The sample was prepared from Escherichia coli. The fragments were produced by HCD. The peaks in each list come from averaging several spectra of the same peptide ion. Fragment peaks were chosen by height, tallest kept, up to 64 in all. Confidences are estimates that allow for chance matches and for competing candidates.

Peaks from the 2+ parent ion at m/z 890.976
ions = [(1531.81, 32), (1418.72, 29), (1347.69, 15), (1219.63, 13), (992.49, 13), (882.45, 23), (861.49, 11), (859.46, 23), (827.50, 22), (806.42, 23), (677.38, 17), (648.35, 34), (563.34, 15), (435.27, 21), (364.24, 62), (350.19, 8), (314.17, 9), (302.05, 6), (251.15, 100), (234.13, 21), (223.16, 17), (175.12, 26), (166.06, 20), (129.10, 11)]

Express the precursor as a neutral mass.
The calculation (m/z − 1.00728) × 2 returns 1779.937 Da.

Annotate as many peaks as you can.
mz,ion
175.12,y_1
648.35,y_5
806.42,y_7
251.15,b_2
364.24,b_3
435.27,b_4
563.34,b_5
677.38,b_6
861.49,b_8
223.16,a_2

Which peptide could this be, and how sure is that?
#1 LHLAQNLANGTPYVNR	99%

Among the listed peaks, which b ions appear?
b2, b3, b4, b5, b6 and b8.

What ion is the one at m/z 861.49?
Peak at m/z 861.49, assigned b_8: the first 8 residues (LHLAQNLA), charge 1+.